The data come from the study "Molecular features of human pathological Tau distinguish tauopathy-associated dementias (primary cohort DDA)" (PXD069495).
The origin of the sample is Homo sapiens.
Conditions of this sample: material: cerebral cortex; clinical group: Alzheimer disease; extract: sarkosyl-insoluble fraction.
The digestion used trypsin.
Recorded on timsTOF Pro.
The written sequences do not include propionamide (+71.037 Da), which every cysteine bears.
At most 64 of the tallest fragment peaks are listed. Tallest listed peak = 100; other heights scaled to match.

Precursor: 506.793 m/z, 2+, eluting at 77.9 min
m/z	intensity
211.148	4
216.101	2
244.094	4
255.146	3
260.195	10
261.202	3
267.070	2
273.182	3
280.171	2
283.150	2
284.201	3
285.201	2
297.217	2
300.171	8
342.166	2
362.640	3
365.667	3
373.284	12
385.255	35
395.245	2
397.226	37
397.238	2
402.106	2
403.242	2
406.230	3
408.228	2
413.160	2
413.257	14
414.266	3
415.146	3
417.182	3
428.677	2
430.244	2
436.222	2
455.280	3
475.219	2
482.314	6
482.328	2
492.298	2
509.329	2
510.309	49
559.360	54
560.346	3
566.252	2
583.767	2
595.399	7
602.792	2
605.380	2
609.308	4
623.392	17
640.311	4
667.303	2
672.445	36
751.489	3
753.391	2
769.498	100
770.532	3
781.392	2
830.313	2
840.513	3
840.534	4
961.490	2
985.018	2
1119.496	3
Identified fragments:
m/z 216.10: a3
m/z 244.09: b3
m/z 260.20: y2
m/z 300.17: int LW
m/z 373.28: y3
m/z 385.26: y6^2+
m/z 397.23: int PLW
m/z 413.26: int LWL
m/z 436.22: b5-18
m/z 510.31: int PLWL
m/z 559.36: y4
m/z 623.39: int PLWLL
m/z 640.31: b6
m/z 672.45: y5
m/z 753.39: b7
m/z 769.50: y6
m/z 840.53: y7
First choice: DGAPLWLLK - secure, 99%
Modifications: none | Elemental formula: C49H77N11O12 | Share of listed intensity explained: 76% | Bond coverage: 6 of 8 | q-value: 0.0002 | Source protein: F-box only protein 2 (FBXO2, Q9UK22) | Observed mass: 1011.571 Da